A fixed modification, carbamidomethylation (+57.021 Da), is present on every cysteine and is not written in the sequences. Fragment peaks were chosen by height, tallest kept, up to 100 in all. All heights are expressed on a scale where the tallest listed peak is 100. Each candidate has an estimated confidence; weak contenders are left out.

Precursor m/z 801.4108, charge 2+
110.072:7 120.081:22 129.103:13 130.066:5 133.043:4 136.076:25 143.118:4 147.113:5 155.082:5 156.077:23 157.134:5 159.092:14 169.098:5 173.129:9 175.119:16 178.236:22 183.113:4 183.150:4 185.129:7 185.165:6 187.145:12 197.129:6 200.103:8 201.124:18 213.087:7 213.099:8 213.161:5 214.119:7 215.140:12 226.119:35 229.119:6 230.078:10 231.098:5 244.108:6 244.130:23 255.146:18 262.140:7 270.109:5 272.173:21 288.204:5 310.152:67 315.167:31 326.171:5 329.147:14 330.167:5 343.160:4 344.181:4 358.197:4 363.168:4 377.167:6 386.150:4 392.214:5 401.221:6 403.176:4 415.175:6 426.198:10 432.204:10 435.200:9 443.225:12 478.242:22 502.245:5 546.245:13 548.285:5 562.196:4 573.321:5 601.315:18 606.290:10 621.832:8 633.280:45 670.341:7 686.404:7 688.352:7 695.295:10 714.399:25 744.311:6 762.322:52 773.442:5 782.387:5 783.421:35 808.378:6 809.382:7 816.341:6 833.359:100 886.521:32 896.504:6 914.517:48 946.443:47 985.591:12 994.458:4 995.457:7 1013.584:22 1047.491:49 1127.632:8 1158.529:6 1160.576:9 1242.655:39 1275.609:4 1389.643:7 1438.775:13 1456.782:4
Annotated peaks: [(133.043, "imm C(cam)"), (175.119, "y1"), (185.165, "a2"), (213.161, "b2"), (255.146, "y2-17"), (272.173, "y2"), (329.147, "int VND"), (330.167, "int DLT"), (343.160, "int NDL"), (415.175, "y3-17"), (432.204, "y3"), (546.245, "y4"), (633.280, "y5"), (744.311, "y6-18"), (762.322, "y6"), (833.359, "y7"), (946.443, "y8"), (1047.491, "y9"), (1160.576, "y10"), (1275.609, "y11"), (1389.643, "y12")]
Possible identities:
1. IVNDLTIAESNCPR | strong, 90%
PTMs: only the fixed ones
Formula: C66H112N20O24S
Monoisotopic mass: 1600.7879 Da
Precursor error: +11.9 ppm
Intensity explained: 32%
Source protein: Collagen alpha-3(VI) chain (COL6A3, P12111)
Protein positions: 2428-2441
Taxon: Homo sapiens

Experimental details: This sample is of Homo sapiens origin. Sample conditions: material: nucleus pulposus; treatment: ex vivo explant culture with heavy arginine and lysine in hypoxia (1% oxygen); time: 7 days; medium: arginine- and lysine-free alpha-MEM with 10% dialysed FBS, Arg6 and Lys4. Enzymatic digestion was performed using trypsin. Tandem mass spectra were obtained on Orbitrap Fusion Lumos by means of HCD fragmentation.